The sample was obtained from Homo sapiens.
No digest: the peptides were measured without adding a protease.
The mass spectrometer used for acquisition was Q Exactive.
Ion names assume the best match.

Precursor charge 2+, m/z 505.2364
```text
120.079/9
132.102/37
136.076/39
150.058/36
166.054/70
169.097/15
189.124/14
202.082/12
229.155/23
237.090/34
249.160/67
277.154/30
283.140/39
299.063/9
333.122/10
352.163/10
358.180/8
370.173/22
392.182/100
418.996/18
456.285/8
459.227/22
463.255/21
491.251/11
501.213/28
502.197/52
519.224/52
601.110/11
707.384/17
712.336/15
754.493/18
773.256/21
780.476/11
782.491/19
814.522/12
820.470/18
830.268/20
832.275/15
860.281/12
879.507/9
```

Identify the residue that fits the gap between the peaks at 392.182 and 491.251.
The gap equals 99.069 and corresponds to valine (V), which has a residue mass of 99.068.

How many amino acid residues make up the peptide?
The peptide has 9 residues.

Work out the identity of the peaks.
imm Y 136.076; y1 150.058; int(PA) 169.097; int(NS) 202.082; y2 237.090; a2 249.160; b2 277.154; int(PAN) 283.140; y3-H2O 333.122; int(PANS) 370.173; b3 392.182; a4 463.255; b4 491.251; y5-H2O 501.213; y5-NH3 502.197; y5 519.224

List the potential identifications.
{"LYDVPANSM": "99%"}

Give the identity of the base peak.
The peak at m/z 392.182 belongs to b3, i.e. the first 3 residues (LYD), charge 1+.

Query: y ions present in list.
y1, y2 and y5.

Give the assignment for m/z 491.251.
Ion b4 is the peak at m/z 491.251: the first 4 residues (LYDV), charge 1+.

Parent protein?
Mitotic checkpoint protein BUB3 (BUB3, O43684), residues 41 to 49.